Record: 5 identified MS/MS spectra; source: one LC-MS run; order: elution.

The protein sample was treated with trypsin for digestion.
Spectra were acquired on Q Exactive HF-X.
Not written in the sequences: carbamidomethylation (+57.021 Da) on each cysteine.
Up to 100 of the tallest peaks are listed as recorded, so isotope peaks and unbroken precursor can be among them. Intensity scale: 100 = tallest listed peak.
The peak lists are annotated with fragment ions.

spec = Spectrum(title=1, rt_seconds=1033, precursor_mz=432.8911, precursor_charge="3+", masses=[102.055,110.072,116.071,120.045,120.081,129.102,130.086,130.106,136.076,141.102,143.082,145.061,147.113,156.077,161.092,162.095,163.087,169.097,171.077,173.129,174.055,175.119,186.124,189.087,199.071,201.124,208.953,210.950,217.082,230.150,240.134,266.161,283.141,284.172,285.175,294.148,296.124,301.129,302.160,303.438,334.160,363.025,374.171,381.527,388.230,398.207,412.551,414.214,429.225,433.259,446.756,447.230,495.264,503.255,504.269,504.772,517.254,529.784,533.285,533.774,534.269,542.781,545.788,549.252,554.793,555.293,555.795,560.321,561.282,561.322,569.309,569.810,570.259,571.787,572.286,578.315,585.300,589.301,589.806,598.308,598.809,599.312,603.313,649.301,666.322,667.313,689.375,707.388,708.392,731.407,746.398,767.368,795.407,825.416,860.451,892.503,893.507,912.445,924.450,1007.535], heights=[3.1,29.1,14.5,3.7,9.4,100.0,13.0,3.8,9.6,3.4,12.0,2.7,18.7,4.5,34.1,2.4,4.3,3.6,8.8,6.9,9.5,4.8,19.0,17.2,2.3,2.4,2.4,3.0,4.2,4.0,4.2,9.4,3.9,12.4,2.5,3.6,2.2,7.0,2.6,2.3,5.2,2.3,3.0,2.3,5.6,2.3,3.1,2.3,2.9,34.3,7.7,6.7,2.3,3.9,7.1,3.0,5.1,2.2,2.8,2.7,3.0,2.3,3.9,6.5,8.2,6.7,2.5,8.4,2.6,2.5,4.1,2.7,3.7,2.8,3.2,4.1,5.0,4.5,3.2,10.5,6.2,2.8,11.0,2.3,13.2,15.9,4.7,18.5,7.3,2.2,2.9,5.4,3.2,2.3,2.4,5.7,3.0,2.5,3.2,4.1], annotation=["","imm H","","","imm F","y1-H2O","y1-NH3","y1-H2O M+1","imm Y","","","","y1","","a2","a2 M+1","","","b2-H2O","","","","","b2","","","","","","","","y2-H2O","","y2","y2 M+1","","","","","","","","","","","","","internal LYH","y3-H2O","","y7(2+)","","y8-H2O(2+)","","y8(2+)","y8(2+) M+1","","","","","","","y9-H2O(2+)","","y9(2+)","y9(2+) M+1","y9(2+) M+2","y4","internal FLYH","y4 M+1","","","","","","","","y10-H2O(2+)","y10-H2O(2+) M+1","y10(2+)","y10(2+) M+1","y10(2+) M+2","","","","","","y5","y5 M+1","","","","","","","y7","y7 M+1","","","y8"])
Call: TSTDGKFLYHK
Reliability: very strong
Order not shown by the fragments: G5-K6, L8-Y9

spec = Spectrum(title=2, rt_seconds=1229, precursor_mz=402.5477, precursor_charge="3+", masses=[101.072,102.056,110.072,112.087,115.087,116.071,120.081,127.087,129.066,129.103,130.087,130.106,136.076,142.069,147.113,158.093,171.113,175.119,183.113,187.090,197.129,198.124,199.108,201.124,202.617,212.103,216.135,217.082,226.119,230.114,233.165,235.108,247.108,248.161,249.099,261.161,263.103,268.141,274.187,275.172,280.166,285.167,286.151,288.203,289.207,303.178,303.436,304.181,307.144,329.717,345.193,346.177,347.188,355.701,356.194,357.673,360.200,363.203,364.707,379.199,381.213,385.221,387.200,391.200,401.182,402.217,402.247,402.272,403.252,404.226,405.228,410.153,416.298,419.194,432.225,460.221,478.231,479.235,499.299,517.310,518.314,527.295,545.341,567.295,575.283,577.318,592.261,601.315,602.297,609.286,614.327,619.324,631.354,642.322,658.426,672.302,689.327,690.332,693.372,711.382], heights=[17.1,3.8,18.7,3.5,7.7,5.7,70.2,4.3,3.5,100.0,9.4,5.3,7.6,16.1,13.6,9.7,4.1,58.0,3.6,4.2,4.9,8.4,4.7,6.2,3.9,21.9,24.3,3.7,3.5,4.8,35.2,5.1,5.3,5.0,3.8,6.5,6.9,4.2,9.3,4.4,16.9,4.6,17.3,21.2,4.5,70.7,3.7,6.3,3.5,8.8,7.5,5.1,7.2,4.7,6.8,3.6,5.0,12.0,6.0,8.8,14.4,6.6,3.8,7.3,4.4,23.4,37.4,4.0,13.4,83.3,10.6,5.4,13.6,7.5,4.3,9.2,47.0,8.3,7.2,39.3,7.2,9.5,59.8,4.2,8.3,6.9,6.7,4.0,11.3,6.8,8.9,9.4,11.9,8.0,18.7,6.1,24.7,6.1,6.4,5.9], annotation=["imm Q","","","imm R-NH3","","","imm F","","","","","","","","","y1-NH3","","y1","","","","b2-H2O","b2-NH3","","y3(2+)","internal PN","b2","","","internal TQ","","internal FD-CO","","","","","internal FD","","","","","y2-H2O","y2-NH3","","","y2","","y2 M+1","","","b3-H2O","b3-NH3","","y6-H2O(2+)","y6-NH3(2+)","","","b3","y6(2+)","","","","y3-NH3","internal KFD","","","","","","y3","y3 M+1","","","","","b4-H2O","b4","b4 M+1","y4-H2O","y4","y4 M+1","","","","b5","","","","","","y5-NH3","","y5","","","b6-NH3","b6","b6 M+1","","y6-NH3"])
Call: SKFDPNLTQR
Reliability: very strong
Order not shown by the fragments: S1-K2

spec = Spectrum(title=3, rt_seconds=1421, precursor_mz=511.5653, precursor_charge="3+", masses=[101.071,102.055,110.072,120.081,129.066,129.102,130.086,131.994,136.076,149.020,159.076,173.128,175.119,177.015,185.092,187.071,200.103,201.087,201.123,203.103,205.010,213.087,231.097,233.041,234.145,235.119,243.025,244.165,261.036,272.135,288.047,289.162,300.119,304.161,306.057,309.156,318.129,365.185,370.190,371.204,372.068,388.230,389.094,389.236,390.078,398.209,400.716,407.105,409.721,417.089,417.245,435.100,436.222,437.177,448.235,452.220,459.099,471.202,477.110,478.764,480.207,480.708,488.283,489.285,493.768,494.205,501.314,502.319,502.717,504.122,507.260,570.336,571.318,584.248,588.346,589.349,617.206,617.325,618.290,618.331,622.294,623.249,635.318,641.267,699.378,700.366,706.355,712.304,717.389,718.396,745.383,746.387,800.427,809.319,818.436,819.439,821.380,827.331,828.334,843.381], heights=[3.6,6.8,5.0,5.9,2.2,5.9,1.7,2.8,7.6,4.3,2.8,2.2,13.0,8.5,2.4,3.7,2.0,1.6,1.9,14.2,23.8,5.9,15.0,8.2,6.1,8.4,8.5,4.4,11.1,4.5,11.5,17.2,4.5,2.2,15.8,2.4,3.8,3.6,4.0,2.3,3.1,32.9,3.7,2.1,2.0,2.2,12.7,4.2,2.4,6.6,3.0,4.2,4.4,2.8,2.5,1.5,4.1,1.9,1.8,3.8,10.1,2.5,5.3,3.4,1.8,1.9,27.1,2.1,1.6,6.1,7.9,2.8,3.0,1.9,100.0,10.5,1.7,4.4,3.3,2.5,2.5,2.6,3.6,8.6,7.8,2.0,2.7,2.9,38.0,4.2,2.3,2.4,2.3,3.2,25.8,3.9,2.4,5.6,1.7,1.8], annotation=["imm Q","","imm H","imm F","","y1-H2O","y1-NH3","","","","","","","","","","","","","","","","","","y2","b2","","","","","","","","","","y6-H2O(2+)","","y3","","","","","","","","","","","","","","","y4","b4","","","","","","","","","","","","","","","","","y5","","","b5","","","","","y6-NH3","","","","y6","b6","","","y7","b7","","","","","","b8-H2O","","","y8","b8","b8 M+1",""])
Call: HPSDFGADAQAAMSK
Reliability: strong
Order not shown by the fragments: H1-P2, S3-D4, S14-K15
Likely co-fragmented peptide: VGGHAAEYGAEALER (3+, m/z 510.59): y1 at 175.12; y2 at 304.16; y3 at 417.25; y4 at 488.28; y5 at 617.33; b7 at 622.29; y7 at 745.38

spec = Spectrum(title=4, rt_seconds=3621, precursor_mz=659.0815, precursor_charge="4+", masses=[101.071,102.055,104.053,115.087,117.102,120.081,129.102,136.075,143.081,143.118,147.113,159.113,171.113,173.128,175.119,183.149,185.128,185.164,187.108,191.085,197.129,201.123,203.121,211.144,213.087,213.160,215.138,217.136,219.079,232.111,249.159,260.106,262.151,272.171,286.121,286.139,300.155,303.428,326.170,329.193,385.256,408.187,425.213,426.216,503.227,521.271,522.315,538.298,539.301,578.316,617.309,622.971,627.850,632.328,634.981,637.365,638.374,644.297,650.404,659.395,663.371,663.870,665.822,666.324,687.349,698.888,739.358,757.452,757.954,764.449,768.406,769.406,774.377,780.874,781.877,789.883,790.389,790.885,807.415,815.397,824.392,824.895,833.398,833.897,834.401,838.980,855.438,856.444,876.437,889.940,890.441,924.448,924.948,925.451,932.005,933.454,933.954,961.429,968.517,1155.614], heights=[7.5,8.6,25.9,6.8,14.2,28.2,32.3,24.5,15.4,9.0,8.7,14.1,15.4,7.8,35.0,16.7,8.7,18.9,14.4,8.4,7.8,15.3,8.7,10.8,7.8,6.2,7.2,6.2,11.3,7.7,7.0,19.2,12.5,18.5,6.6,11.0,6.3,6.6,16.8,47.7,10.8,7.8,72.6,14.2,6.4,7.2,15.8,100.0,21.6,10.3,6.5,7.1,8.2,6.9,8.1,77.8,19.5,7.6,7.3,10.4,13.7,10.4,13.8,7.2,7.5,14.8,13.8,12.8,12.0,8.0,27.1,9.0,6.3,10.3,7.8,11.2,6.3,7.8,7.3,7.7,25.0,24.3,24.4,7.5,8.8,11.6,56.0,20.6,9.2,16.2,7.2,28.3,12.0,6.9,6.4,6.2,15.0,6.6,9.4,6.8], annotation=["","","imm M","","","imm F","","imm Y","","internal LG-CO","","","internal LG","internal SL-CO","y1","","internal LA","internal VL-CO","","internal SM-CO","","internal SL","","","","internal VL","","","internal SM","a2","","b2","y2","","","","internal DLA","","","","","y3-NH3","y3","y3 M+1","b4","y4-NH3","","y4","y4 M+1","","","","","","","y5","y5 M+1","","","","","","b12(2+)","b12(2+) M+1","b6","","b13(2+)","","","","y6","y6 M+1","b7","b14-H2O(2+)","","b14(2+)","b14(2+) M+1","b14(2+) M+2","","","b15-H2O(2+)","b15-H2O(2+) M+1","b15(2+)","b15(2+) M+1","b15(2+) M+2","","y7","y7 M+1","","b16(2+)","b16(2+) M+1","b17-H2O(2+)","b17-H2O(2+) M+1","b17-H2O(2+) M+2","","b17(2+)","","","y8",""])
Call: VCKDLASLGRDDFTSLSMVLYSR
Reliability: very strong
Order not shown by the fragments: V1-C2, K3-D4, L5-A6, L8-D12

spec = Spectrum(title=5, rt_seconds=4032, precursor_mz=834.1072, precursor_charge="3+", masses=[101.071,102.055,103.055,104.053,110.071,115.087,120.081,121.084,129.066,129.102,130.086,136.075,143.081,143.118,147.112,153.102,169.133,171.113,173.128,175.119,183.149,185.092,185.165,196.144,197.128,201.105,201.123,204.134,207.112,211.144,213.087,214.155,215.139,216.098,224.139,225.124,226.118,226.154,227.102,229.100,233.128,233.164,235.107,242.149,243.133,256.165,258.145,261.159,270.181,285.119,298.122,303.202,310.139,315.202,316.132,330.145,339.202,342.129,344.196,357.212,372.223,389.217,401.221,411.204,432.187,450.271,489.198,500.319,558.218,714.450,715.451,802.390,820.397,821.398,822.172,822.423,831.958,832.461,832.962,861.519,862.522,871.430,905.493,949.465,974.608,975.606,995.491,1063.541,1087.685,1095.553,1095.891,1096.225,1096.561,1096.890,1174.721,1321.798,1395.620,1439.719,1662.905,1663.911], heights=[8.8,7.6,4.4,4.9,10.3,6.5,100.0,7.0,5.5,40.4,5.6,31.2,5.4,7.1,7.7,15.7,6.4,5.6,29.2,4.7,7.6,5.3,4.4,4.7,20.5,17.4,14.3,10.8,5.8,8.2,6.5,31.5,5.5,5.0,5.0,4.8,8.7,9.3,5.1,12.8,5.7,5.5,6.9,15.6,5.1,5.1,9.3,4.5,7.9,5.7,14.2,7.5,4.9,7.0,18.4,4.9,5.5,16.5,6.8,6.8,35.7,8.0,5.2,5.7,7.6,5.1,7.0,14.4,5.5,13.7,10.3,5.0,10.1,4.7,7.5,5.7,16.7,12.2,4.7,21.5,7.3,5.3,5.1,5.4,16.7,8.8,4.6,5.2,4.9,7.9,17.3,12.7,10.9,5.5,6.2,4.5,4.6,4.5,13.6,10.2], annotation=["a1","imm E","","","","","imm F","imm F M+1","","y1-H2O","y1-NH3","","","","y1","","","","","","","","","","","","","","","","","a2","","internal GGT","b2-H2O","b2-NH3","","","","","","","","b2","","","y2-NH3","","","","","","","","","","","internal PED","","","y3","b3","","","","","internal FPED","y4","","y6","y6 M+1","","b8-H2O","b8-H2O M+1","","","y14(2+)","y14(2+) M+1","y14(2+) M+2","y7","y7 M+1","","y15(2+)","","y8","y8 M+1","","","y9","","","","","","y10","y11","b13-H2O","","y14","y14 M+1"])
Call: QLFSGGTFPEDFSILFTIKPQK
Reliability: very strong
Order not shown by the fragments: Q1-L2, S4-T7, P9-D11, T17-I18, P20-Q21